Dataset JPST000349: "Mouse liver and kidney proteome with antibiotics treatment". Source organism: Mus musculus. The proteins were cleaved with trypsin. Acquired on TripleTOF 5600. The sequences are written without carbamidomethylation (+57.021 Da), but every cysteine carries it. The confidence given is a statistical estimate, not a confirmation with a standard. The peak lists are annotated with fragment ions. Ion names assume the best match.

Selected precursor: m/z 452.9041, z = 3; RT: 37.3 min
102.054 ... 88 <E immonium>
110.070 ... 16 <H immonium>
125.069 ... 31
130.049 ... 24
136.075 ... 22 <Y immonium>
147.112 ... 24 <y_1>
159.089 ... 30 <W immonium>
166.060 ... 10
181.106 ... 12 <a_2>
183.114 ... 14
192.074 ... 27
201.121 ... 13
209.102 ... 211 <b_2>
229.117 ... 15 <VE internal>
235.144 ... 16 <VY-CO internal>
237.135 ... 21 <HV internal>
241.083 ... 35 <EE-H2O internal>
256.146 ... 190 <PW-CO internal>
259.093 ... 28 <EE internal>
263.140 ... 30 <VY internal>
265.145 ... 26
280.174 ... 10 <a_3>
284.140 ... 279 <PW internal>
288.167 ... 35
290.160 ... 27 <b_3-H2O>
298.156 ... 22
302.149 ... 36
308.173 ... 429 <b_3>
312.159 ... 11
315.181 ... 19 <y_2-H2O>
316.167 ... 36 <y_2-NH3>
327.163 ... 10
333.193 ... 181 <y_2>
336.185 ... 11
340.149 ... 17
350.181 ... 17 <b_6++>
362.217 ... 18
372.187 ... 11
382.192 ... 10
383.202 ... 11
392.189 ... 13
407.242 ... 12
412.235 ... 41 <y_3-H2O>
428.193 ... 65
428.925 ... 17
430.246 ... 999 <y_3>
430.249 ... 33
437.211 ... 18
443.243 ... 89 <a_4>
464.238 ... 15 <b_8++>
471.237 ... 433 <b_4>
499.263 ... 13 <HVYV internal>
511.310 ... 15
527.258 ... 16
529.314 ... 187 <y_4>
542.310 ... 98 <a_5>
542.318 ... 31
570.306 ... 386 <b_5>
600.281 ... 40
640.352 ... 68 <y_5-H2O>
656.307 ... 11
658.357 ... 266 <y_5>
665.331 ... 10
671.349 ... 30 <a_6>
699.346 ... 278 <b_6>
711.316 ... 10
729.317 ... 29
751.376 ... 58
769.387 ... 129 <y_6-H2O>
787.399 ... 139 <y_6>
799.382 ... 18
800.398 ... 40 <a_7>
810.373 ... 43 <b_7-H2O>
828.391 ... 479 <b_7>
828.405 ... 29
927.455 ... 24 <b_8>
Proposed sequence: AHVYVEEVPWK
Match confidence: firm, 99%
Modifications: none
Molecular formula: C65H93N15O17
Calculated mass: 1355.6874 Da
Mass error: +2.3 ppm
Bonds covered: 9 of 10
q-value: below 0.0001
Protein match: Uricase (Uox, P25688)
Protein positions: 108-118
Species: Mus musculus
Neutral mass: 1355.690 Da